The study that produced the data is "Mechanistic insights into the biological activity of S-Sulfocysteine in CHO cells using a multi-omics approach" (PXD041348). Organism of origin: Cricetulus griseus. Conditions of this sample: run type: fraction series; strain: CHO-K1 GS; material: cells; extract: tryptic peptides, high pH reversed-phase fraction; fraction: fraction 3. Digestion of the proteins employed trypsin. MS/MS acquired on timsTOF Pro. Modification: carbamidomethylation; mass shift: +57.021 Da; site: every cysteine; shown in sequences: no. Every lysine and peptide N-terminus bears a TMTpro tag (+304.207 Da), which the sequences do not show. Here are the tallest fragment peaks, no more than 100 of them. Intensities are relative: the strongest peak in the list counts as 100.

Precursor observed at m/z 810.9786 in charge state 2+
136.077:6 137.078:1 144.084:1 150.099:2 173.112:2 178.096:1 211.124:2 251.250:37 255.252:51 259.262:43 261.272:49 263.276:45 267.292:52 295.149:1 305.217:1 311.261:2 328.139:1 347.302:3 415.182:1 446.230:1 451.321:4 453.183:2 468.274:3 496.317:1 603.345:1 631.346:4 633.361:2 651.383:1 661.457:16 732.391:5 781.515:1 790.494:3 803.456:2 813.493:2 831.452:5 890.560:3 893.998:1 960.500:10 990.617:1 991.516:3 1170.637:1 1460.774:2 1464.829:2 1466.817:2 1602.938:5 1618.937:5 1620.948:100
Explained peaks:
parent 1620.948
y3 661.457
b5 960.500
immonium Y 136.077
b3 732.391
b4 831.452
b2 631.346
y1 451.321
y4 790.494
b1 468.274
y6 990.617
b7 1170.637
a2 603.345
tag ion 305.217
Candidate: YYTVEPLK - 90%
Chemical formula: C65[13C]14H123N11[15N]4O20 | Calculated mass: 1619.9420 Da | Bond coverage: 6 of 7 | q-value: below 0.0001 | Stretches of unproven order: P6-L7